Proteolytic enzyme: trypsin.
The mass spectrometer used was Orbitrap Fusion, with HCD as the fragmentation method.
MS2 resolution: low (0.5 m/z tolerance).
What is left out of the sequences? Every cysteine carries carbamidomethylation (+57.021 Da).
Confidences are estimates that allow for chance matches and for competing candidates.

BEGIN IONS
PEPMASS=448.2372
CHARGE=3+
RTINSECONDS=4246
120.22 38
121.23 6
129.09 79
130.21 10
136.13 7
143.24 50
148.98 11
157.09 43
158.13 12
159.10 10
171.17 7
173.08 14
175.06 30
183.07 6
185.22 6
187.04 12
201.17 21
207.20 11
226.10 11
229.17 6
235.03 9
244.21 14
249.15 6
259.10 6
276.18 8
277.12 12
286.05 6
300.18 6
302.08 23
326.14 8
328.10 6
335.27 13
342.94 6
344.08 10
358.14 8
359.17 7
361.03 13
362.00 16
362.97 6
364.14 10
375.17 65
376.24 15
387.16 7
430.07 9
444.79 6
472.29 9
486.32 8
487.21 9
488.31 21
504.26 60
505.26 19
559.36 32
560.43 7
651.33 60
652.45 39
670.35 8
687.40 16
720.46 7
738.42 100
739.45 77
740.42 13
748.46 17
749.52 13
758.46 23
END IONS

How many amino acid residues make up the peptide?
Residue count: 13.

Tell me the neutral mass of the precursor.
First m/z − 1.00728, then × 3: 1341.690 Da.

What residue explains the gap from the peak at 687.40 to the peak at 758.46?
A residue mass of 71.04, that of alanine (A), matches the observed gap of 71.06.

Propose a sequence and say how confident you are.
#1 GIDADIAQAIAER [99%]

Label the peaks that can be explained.
143.24 -> a2; 157.09 -> y1-H2O; 171.17 -> b2; 175.06 -> y1; 344.08 -> y6++; 358.14 -> y3-NH3; 375.17 -> y3; 376.24 -> y3 M+1; 472.29 -> b5; 488.31 -> y4; 559.36 -> y5; 560.43 -> y5 M+1; 670.35 -> y6-NH3; 687.40 -> y6; 758.46 -> y7

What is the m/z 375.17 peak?
The peak at m/z 375.17 is the ion y3, which here means the last 3 residues (AER), charge 1+.

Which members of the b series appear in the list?
b2 and b5.